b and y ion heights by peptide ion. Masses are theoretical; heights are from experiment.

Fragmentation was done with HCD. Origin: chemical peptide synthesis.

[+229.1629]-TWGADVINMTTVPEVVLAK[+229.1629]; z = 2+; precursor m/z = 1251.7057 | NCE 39
-----
331.218: 0.290 [b1+]
376.276: 0.520 [y1+]
447.313: 0.400 [y2+]
517.297: 0.110 [b2+]
560.397: 0.340 [y3+]
574.319: 0.140 [b3+]
645.356: 0.170 [b4+]
659.465: 0.190 [y4+]
758.534: 0.100 [y5+]
760.383: 1.000 [b5+]
859.451: 0.560 [b6+]
972.535: 0.340 [b7+]
984.629: 0.710 [y7+]
1083.698: 0.060 [y8+]
1086.578: 0.220 [b8+]
1184.745: 0.120 [y9+]
1217.619: 0.140 [b9+]
1285.793: 0.080 [y10+]
1318.666: 0.070 [b10+]
1419.714: 0.080 [b11+]
1518.782: 0.110 [b12+]
-----

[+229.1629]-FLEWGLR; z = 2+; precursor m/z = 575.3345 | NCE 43
-----
175.119: 1.000 [y1+]
288.203: 0.060 [y2+]
345.224: 0.100 [y3+]
377.239: 0.580 [b1+]
490.323: 0.450 [b2+]
531.304: 0.600 [y4+]
619.365: 0.810 [b3+]
660.346: 0.080 [y5+]
773.430: 0.180 [y6+]
805.445: 0.170 [b4+]
862.466: 0.410 [b5+]
-----

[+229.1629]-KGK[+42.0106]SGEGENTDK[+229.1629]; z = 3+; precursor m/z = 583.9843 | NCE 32
-----
293.200: 0.180 [b3++]
336.716: 0.080 [b4++]
365.226: 0.120 [b5++]
376.276: 0.730 [y1+]
415.287: 0.080 [b2+]
429.748: 0.420 [b6++]
458.258: 0.280 [b7++]
491.303: 1.000 [y2+]
522.780: 0.610 [b8++]
539.764: 0.040 [y8++]
579.801: 0.540 [b9++]
585.392: 0.350 [b3+]
592.350: 0.860 [y3+]
630.325: 0.140 [b10++]
672.424: 0.200 [b4+]
687.839: 0.130 [b11++]
706.393: 0.860 [y4+]
729.446: 0.140 [b5+]
835.436: 0.130 [y5+]
858.488: 0.370 [b6+]
892.457: 0.360 [y6+]
915.510: 0.150 [b7+]
1044.552: 0.220 [b8+]
-----

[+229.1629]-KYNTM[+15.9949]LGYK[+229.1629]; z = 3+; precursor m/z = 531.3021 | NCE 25
-----
270.173: 0.010 [y2++]
355.226: 0.050 [y4++]
368.713: 0.150 [b4++]
376.276: 0.280 [y1+]
428.744: 0.070 [y5++]
442.231: 0.180 [b5++]
479.267: 0.060 [y6++]
498.773: 0.110 [b6++]
521.328: 0.120 [b2+]
527.284: 0.110 [b7++]
539.339: 0.330 [y2+]
596.361: 1.000 [y3+]
608.815: 0.020 [b8++]
635.371: 0.190 [b3+]
709.445: 0.440 [y4+]
736.419: 0.110 [b4+]
856.480: 0.050 [y5+]
883.455: 0.110 [b5+]
-----